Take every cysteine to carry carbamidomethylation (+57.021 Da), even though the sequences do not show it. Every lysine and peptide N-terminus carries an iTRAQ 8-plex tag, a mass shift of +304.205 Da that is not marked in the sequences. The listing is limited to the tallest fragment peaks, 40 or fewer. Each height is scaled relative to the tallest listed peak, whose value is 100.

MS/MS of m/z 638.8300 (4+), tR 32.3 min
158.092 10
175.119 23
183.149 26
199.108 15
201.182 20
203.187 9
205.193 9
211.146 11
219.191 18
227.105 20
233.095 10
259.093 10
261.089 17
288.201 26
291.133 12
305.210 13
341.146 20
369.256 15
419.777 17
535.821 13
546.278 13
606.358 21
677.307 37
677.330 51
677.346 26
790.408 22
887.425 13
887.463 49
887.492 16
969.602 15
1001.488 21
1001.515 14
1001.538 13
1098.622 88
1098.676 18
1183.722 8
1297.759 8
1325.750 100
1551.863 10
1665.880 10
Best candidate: KTMEINPENPIMEELR [firm]
Formula: C96[13C]14H186N28[15N]2O34S2
Mass error: -27.0 ppm
Explained intensity: 73%
Backbone bonds with an ion: 13 of 15
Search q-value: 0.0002
Residues the ladder does not order: P7-E8
Identified fragments: 1325.750 = b6, 1098.622 = b4, 677.330 = y5, 887.463 = y7, 288.201 = y2, 183.149 = internal PI-CO, 175.119 = y1, 790.408 = y6, 606.358 = b5²⁺, 341.146 = internal NPE, 227.105 = internal PE, 261.089 = internal ME, 419.777 = b2²⁺, 199.108 = internal PE-CO, 369.256 = b1²⁺, 969.602 = b3, 1001.515 = y8, 546.278 = y4, 305.210 = cleaved tag, 211.146 = internal PI, 1551.863 = b8, 233.095 = internal TM, 158.092 = y1-NH3, 1665.880 = b9, 259.093 = internal EE, 1297.759 = a6

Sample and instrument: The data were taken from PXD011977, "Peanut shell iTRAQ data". Sample organism: Arachis hypogaea. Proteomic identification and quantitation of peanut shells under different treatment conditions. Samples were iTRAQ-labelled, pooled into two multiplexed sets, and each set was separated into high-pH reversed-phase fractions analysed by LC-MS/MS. Experimental condition: run type: fraction series; material: shell; extract: high-pH reversed-phase peptide fraction; itraq channels: mixed treatment conditions. Digestion was done with trypsin. Spectra were acquired on TripleTOF 5600.